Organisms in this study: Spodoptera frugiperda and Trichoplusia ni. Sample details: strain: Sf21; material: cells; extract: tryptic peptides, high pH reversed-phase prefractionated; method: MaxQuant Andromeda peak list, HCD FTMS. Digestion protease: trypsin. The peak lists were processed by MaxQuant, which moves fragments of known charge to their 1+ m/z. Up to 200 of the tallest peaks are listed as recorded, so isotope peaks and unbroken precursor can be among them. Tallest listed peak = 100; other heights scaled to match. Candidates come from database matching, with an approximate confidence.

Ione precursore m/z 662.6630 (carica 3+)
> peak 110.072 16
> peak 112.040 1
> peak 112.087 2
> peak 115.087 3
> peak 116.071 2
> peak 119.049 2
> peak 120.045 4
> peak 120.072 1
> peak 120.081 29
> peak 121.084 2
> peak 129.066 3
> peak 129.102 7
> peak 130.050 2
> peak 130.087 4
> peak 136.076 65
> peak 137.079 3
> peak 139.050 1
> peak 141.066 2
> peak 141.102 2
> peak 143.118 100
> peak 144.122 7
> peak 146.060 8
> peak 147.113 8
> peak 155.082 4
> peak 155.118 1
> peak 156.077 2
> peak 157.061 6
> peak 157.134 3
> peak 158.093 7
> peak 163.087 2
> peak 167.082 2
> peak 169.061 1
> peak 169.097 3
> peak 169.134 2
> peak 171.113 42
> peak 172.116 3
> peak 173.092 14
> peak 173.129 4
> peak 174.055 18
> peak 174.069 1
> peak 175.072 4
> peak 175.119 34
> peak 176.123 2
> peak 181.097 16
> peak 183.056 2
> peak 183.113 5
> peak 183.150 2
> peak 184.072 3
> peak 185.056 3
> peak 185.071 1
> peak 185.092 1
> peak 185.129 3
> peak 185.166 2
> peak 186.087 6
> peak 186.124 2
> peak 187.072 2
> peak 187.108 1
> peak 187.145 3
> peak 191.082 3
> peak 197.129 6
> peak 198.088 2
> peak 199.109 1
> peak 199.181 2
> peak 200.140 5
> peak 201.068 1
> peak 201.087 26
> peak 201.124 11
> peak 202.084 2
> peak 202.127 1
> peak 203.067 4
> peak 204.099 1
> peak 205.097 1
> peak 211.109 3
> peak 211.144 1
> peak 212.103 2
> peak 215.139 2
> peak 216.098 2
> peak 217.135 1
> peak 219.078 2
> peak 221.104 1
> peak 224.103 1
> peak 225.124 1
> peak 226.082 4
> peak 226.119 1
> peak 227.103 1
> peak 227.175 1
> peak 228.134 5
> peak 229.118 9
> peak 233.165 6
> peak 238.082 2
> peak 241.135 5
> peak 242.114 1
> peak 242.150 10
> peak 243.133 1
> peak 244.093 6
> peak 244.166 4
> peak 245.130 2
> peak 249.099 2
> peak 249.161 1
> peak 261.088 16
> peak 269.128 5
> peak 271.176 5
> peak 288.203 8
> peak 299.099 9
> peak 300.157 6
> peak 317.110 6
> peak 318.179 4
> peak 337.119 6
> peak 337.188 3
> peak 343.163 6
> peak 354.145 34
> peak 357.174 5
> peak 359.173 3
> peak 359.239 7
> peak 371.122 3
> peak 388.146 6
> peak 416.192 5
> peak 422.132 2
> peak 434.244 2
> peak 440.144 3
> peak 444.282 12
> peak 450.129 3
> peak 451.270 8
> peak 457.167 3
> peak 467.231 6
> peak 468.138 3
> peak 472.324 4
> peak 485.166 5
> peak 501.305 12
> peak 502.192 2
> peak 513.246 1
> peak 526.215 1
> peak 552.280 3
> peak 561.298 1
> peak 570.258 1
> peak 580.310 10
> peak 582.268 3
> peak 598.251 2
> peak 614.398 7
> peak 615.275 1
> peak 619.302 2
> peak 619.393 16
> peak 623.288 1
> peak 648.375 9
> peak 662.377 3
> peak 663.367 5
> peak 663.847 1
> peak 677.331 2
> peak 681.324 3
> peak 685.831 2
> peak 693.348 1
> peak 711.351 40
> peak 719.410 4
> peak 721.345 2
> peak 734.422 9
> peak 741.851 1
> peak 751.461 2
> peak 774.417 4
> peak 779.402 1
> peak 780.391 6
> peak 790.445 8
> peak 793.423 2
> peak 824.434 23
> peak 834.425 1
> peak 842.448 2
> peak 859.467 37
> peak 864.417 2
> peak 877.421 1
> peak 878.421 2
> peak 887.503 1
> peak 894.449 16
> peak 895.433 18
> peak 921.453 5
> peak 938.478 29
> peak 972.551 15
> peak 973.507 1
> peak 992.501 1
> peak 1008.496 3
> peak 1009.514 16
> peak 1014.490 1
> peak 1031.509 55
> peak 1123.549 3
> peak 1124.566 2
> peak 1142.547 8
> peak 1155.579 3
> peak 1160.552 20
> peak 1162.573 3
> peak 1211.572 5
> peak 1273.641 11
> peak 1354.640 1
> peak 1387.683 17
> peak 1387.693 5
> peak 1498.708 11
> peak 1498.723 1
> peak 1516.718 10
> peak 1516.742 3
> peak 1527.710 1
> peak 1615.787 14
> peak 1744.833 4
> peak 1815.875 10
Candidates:
1. GIAEVENLEHC(cam)DFLALR | 99%
Chemical formula: C86H136N24O28S; Calculated mass: 1984.9677 Da; Precursor error: -0.2 ppm; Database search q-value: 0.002; Neutral mass: 1984.967 Da; Cleavage: one end was not made by the enzyme; Residues the ladder does not order: G1-I2
Fragment assignments: [(175.119, "y1 +R"), (288.203, "y2 +L"), (359.239, "y3 +A"), (472.324, "y4 +L"), (619.393, "y5 +F"), (734.422, "y6 +D"), (894.449, "y7 +C(cam)"), (1031.509, "y8 +H"), (1160.552, "y9 +E"), (1273.641, "y10 +L"), (1387.683, "y11 +N"), (1516.718, "y12 +E"), (1615.787, "y13 +V"), (1744.833, "y14 +E"), (1815.875, "y15 +A"), (171.113, "b2 +GI"), (242.150, "b3 +A"), (158.093, "y1-NH3"), (271.176, "y2-NH3"), (877.421, "y7-NH3"), (1014.490, "y8-NH3"), (1142.547, "y9-H2O"), (685.831, "y11-NH3^2+"), (1498.708, "y12-H2O"), (143.118, "a2"), (300.157, "internal-AEV"), (343.163, "internal-VEN"), (357.174, "internal-ENL"), (110.072, "imm H"), (112.087, "imm R-NH3"), (120.081, "imm F"), (121.084, "imm F isotope"), (144.122, "a2 isotope"), (172.116, "b2 isotope"), (176.123, "y1 isotope")]